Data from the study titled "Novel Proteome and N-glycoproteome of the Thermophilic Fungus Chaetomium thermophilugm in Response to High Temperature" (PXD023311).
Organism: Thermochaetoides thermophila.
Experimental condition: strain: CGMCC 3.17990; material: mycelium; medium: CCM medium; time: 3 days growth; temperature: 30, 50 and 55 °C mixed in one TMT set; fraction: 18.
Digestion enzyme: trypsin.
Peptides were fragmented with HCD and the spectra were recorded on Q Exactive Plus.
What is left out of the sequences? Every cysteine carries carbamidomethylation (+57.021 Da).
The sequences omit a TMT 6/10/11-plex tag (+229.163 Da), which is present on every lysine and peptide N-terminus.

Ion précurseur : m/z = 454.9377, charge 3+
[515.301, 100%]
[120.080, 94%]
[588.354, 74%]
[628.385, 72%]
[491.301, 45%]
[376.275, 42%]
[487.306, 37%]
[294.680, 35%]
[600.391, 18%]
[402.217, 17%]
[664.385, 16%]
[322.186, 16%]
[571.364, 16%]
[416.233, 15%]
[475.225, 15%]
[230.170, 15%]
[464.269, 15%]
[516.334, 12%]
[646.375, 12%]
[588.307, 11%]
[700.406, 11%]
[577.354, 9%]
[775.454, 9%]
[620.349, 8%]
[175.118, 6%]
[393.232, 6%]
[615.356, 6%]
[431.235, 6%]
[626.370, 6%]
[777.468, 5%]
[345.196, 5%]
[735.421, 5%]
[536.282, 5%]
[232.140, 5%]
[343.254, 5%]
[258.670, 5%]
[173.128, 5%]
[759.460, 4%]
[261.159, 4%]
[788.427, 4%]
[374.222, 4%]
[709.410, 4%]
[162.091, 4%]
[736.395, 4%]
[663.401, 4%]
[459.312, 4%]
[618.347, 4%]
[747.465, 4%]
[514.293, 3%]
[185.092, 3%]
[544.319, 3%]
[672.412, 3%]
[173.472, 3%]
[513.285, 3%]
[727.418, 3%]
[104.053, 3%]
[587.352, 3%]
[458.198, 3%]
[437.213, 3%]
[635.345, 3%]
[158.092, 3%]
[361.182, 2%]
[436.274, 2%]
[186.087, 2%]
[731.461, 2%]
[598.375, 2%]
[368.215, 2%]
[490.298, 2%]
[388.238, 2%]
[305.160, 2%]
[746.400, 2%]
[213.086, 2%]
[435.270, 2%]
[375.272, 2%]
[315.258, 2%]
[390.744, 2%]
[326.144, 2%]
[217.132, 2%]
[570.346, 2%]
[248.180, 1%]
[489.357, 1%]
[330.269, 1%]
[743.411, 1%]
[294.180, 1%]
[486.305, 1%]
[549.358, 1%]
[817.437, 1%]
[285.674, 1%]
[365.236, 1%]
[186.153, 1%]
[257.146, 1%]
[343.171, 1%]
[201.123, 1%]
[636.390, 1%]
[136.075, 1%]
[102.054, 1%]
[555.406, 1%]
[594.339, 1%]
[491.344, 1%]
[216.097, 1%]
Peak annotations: 120.08 (imm F); 185.09 (PD-CO internal); 213.09 (PD internal); 230.17 (intact tag); 261.16 (IF internal); 285.67 (y(3)-H2O++); 294.68 (y(3)++); 345.20 (b(1)); 368.22 (y(4)++); 374.22 (a(2)); 376.28 (y(1)); 402.22 (b(2)); 487.31 (a(3)); 491.30 (y(2)); 515.30 (b(3)); 570.35 (y(3)-H2O); 588.35 (y(3)); 600.39 (a(4)); 628.39 (b(4)); 735.42 (y(4)); 775.45 (b(5))
Sequences that fit: {"DGLIFPDK": "99%"}
Formula: C58[13C]8H105N11[15N]2O17
Matched intensity: 63%
Bonds covered: 7 of 7
Protein match: type I protein arginine methyltransferase (CTHT_0052770, G0SDS0)
Species: Chaetomium thermophilum
Order not fixed by the main ion series: none